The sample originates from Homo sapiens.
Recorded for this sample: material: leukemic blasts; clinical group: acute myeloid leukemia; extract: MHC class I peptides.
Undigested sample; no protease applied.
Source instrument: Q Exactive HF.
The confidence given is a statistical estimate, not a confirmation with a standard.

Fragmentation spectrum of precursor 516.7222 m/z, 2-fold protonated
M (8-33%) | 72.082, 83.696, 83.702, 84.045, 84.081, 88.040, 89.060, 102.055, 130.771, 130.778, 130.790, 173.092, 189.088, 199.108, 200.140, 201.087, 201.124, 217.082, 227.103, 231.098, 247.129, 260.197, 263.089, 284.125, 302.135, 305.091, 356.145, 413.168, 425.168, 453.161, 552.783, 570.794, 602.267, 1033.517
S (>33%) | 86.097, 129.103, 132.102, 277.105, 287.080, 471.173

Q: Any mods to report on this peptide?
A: No, none.

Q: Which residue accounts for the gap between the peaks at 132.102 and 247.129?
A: Taking the difference yields 115.027, in agreement with aspartate (D), residue mass 115.027.

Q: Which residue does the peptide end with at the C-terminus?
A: That is leucine or isoleucine (L/I).

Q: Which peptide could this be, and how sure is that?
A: AETEPEEDL
Confidence: 0.99
Alternative assignments: none

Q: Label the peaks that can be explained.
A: 84.05 = Imm-E-H2O, 86.10 = Imm-L/I, 88.04 = Imm-D, 102.06 = Imm-E, 132.10 = y_1, 173.09 = a_2, 201.09 = b_2, 247.13 = y_2, 284.13 = b_3-H2O, 302.14 = b_3, 356.15 = int. EPE, 413.17 = b_4-H2O, 471.17 = int. PEED, 602.27 = y_5

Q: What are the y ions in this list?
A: y1, y2 and y5.